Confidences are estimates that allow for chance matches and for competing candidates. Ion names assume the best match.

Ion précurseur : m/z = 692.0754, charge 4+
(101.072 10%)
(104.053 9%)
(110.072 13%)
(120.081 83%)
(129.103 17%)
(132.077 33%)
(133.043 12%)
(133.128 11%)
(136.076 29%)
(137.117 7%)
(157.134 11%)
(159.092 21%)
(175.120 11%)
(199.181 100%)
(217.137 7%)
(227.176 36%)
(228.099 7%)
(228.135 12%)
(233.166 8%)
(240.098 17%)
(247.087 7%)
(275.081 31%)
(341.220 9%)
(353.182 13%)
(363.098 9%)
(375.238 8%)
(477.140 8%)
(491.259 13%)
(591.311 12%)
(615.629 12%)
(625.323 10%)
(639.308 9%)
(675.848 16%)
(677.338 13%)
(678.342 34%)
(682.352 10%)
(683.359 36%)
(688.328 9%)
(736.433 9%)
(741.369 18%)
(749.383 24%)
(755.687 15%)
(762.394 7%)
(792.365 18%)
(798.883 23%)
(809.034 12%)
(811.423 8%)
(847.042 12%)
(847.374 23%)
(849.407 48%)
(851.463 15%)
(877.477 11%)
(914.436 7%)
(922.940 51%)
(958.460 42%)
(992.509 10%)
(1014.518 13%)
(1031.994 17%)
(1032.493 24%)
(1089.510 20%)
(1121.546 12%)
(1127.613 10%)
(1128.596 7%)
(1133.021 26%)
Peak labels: 199.181 a2; 120.081 imm. F; 922.940 y16²⁺; 849.407 y15²⁺; 958.460 y17²⁺; 227.176 b2; 678.342 y6; 275.081 int NC[Carbamidomethyl]; 1133.021 y20²⁺; 749.383 y7; 1032.493 y18²⁺+i; 847.374 y22³⁺+i; 798.883 y14²⁺; 1089.510 y19²⁺; 741.369 y13²⁺; 1031.994 y18²⁺; 675.848 y12²⁺; 755.687 y20³⁺; 133.043 imm. C(cam); 847.042 y22³⁺; 591.311 y5; 1121.546 y10; 615.629 y16³⁺; 809.034 y21³⁺; 228.135 int LN; 877.477 y8; 175.120 y1; 992.509 y9; 625.323 y11²⁺; 363.098 int C[Carbamidomethyl]SD; 341.220 b3; 688.328 y18³⁺; 639.308 y17³⁺; 104.053 imm. M; 477.140 int NC[Carbamidomethyl]SD; 375.238 y3; 247.087 int NC[Carbamidomethyl]-CO; 914.436 y16-NH3²⁺
Interpretation: LLNC[Carbamidomethyl]SDFAFTDMTKEDKASSESLR (99%)
Mods: carbamidomethylation on C4; Elemental formula: C116H185N31O43S2; Theoretical neutral mass: 2764.2684 Da; Mass error: +1.5 ppm; Explained intensity: 70%; Cleavages seen: 20 of 23; Species: Homo sapiens; Neutral mass: 2764.272 Da; Residues whose order the peaks leave open: S20-E21, S22-L23

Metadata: The sample is from Homo sapiens. Recorded for this sample: extract: whole proteome; method: triplex SILAC (light/medium/heavy), basic reversed-phase fractionation, Q Exactive; silac mix: light DMSO, medium lenalidomide 1 uM, heavy lenalidomide 10 uM; fraction: 12. The digest was prepared with trypsin. Fragmentation by HCD.